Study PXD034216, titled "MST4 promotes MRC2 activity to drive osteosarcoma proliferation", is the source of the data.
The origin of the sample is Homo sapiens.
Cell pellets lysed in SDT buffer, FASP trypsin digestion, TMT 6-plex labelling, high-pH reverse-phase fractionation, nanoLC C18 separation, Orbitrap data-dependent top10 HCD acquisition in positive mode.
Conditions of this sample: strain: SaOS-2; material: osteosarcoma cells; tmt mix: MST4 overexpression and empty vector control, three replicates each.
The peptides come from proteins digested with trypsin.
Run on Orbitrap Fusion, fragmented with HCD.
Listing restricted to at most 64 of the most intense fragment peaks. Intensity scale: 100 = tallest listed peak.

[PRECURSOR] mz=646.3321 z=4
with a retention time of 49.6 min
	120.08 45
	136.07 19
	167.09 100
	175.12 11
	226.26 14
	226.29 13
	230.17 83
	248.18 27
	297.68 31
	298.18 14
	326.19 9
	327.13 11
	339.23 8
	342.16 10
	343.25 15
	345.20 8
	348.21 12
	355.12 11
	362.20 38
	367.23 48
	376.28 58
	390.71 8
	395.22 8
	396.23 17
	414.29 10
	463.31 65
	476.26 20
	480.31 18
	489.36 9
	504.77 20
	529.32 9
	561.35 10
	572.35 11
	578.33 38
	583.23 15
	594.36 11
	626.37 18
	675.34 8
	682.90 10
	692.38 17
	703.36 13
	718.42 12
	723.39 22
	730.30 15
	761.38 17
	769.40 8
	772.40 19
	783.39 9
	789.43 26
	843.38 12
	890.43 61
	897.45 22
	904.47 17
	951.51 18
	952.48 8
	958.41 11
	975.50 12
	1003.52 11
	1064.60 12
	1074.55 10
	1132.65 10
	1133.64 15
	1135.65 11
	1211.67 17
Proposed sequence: [TMT6plex]-HLNEIDLFH[Carbamidomethyl]C[Carbamidomethyl]IDPNDSK[TMT6plex], likely, 75%
Precursor neutral mass: 2581.299 Da
Ion assignments:
230.17 → cleaved tag
463.31 → y2
376.28 → y1
367.23 → b1
120.08 → F immonium
362.20 → b4(2+)
578.33 → y3
297.68 → b3(2+)
789.43 → y5
723.39 → b4
897.45 → b12(2+)
476.26 → b6(2+)
772.40 → y5-NH3
480.31 → b2
951.51 → b6
692.38 → y4
1211.67 → b8
904.47 → y6
583.23 → H[Carbamidomethyl]C[Carbamidomethyl]ID internal
1064.60 → b7
355.12 → H[Carbamidomethyl]C[Carbamidomethyl] internal
327.13 → DPN internal
594.36 → b3
342.16 → FH[Carbamidomethyl] internal
783.39 → b10(2+)
339.23 → a1
675.34 → y4-NH3
395.22 → y5(2+)